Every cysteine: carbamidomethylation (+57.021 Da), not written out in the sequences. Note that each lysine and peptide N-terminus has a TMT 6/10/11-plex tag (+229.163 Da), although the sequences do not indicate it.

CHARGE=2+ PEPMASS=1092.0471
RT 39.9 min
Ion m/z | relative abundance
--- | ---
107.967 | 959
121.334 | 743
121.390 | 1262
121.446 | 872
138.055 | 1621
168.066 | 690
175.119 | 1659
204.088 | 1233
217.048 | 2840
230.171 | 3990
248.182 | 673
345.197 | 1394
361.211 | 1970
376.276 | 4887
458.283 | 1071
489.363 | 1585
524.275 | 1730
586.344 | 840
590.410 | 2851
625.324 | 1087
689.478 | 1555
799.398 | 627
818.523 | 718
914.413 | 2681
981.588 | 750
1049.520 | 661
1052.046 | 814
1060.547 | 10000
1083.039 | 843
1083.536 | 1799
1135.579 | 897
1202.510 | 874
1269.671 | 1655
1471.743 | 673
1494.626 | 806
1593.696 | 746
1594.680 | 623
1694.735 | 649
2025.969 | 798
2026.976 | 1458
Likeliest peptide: MYTSSDCQYEVTIK
Posterior probability: 99%
PTMs: only the fixed ones
Calculated mass: 2182.0692 Da
Mass error: +4.8 ppm
Backbone bonds with an ion: 12 of 13
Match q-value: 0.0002
Organism: Rattus norvegicus
Measured neutral mass: 2182.080 Da
Fragment ions:
  230.171 cleaved tag
  361.211 b1
  376.276 y1
  489.363 y2
  524.275 b2
  590.410 y3
  625.324 b3
  689.478 y4
  799.398 b5
  818.523 y5
  914.413 b6
  981.588 y6
  1083.039 prec-H2O 2+
  1083.536 prec-NH3 2+
  1202.510 b8
  1269.671 y8
  1471.743 y10
  1494.626 b10
  1593.696 b11
  1694.735 b12

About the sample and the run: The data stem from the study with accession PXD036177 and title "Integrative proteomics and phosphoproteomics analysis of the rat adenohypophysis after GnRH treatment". Taxon: Rattus norvegicus. Experimental condition: material: adenohypophysis; multiplexed conditions: negative control and GnRH (gonadorelin) treated. The sample was digested using trypsin. The spectra come from Q Exactive HF, and fragmentation was by HCD.